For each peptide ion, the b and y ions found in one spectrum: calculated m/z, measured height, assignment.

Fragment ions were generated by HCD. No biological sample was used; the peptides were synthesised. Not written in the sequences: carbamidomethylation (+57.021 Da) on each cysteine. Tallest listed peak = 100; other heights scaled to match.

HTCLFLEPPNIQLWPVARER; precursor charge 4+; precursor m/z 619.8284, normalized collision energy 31
175.119 4 y1
239.114 3 b2
330.152 5 b5 2+
364.214 2 y6 2+
399.145 4 b3
457.254 3 y7 2+
493.612 9 y12 3+
512.229 18 b4
513.796 5 y8 2+
525.963 99 y13 3+
577.825 9 y9 2+
634.367 7 y10 2+
659.297 30 b5
691.389 10 y11 2+
727.421 1 y6
739.915 52 y12 2+
772.381 19 b6
780.416 4 y19 3+
788.441 100 y13 2+
852.963 11 y14 2+
901.424 23 b7
909.505 8 y15 2+

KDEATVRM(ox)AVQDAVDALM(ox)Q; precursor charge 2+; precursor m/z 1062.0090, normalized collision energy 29
147.076 20 y1
244.129 8 b2
294.112 100 y2
373.172 3 b3
407.196 30 y3
444.209 3 b4
478.233 15 y4
545.257 5 b5
593.260 17 y5
623.316 3 b11 2+
644.325 6 b6
680.830 7 b12 2+
692.328 4 y6
716.348 15 b13 2+
763.365 7 y7
765.883 17 b14 2+
800.426 7 b7
823.396 49 b15 2+
858.915 49 b16 2+
915.457 59 b17 2+
940.448 4 y17 2+
947.461 5 b8
988.974 39 b18 2+
1006.451 6 y9
1018.499 7 b9
1117.567 18 b10
1245.626 8 b11
1360.653 9 b12
1431.690 5 b13
1530.758 5 b14

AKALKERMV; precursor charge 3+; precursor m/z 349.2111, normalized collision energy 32
118.086 5 y1
200.139 19 b2
249.127 4 y2
271.176 8 b3
331.686 19 y5 2+
384.261 2 b4
388.228 14 y6 2+
405.228 27 y3
423.747 17 y7 2+
487.794 9 y8 2+
534.270 92 y4
662.365 100 y5
775.449 34 y6
846.487 37 y7

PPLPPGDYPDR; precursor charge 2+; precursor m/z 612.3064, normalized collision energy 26
175.119 32 y1
195.113 7 b2
308.197 46 b3
405.250 7 b4
410.185 5 y7 2+
458.712 100 y8 2+
515.254 6 y9 2+
550.262 45 y4
563.780 14 y10 2+
674.351 37 b7
819.363 21 y7
837.414 5 b8
916.416 89 y8
1029.500 13 y9
1049.494 18 b10
1126.553 16 y10

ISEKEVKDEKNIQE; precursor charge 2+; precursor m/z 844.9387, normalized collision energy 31
201.123 6 b2
276.119 59 y2
330.166 6 b3
389.203 14 y3
458.261 16 b4
587.304 36 b5
593.819 9 b10 2+
631.341 15 y5
650.841 45 b11 2+
680.359 39 y11 2+
686.372 44 b6
707.383 58 b12 2+
744.881 17 y12 2+
760.384 18 y6
771.412 100 b13 2+
788.397 36 y13 2+
814.467 13 b7
875.411 22 y7
929.494 17 b8
1003.505 37 y8
1058.536 21 b9
1102.574 25 y9
1186.631 18 b10
1231.616 21 y10
1300.674 17 b11
1413.758 32 b12

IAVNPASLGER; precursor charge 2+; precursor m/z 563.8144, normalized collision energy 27
175.119 2 y1
185.128 51 b2
284.197 18 b3
361.183 8 y3
365.198 39 y7 2+
398.240 16 b4
422.220 15 y8 2+
471.754 8 y9 2+
474.267 5 y4
507.272 2 y10 2+
561.299 9 y5
632.336 7 y6
729.389 100 y7
843.432 44 y8
942.500 19 y9
1013.537 7 y10

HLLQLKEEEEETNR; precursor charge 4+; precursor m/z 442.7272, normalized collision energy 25
175.119 12 y1
195.608 4 y3 2+
246.650 7 b4 2+
251.150 31 b2
289.162 27 y2
364.234 14 b3
390.210 100 y3
431.761 10 b7 2+
492.293 30 b4
493.916 2 b12 3+
496.282 41 b8 2+
519.252 62 y4
560.803 60 b9 2+
605.377 44 b5
625.325 27 b10 2+
648.295 11 y5
689.846 6 b11 2+
733.472 2 b6
991.557 2 b8

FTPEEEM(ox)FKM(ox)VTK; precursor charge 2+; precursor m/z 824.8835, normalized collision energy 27
147.113 1 y1
248.160 4 y2
249.123 6 b2
347.229 1 y3
494.264 2 y4
587.778 3 y9 2+
700.825 100 y11 2+
751.349 5 y12 2+
751.831 5 b12 2+
769.428 1 y6
916.463 2 y7
1045.506 1 y8
1174.548 3 y9
1400.644 6 y11
1401.606 5 b11

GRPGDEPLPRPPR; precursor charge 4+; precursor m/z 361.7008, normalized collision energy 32
175.119 16 y1
214.130 16 b2
242.119 2 b5 2+
263.166 2 y4 2+
272.172 2 y2
278.177 5 y7 3+
306.640 5 b6 2+
311.183 1 b3
311.693 63 y5 2+
355.167 2 b7 2+
368.235 23 y6 2+
369.224 18 y3
416.761 100 y7 2+
481.283 5 y8 2+
483.231 48 b5
538.796 1 y9 2+
567.307 2 y10 2+
612.274 11 b6
622.378 7 y5

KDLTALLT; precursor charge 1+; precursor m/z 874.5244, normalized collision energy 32
233.150 3 y2
244.129 25 b2
357.213 38 b3
458.261 16 b4
529.298 51 b5
642.382 100 b6
755.466 68 b7

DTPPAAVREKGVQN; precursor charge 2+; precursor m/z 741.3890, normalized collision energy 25
633.352 100 y12 2+
675.362 8 b13 2+
683.875 33 y13 2+
1168.643 4 y11

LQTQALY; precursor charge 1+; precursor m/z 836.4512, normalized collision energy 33
182.081 10 y1
242.150 100 b2
295.165 10 y2
343.198 35 b3
471.256 12 b4
542.293 48 b5
655.377 8 b6